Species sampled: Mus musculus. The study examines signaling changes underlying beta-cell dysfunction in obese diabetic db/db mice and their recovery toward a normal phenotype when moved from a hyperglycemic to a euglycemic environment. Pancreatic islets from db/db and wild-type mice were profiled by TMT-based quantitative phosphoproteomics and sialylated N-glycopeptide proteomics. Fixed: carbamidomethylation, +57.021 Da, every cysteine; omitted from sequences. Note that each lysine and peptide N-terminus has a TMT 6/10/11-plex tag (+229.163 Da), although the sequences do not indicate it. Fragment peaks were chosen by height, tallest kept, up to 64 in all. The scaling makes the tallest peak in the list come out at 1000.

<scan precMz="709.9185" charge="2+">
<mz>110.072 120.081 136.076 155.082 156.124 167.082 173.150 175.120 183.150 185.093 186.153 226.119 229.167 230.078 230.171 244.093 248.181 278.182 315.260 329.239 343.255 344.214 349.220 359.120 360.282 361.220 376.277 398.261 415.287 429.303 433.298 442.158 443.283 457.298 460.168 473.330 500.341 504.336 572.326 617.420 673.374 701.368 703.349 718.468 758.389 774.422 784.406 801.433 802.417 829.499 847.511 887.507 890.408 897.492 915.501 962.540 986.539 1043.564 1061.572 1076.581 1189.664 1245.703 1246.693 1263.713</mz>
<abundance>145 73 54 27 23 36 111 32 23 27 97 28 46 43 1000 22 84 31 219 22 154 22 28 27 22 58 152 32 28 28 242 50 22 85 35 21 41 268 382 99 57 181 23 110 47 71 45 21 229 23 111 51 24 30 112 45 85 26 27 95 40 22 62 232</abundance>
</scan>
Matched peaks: whole tag at 230.171 | a1 at 315.260 | b1 at 343.255 | y1 at 376.277 | a2 at 429.303 | b2 at 457.298 | int NSEQ(+0.98) at 460.168 | y2 at 504.336 | y3 at 617.420 | b4 at 673.374 | a5 at 774.422 | b5-18 at 784.406 | b5 at 802.417 | a6 at 887.507 | b6-18 at 897.492 | b6 at 915.501 | y6 at 962.540 | b7 at 1043.564 | y7 at 1076.581
Assignment: LNSEQ(+0.98)IQK
Confidence in the match: 99%
PTMs: deamidation on Q5
Formula: C56[13C]8H109N13[15N]2O20
Calculated monoisotopic mass: 1417.8182 Da
Precursor mass error: +3.0 ppm
Share of listed intensity explained: 49%
Bonds covered: 6 of 7
Measured neutral mass: 1417.822 Da
Order not fixed by the main ion series: S3-E4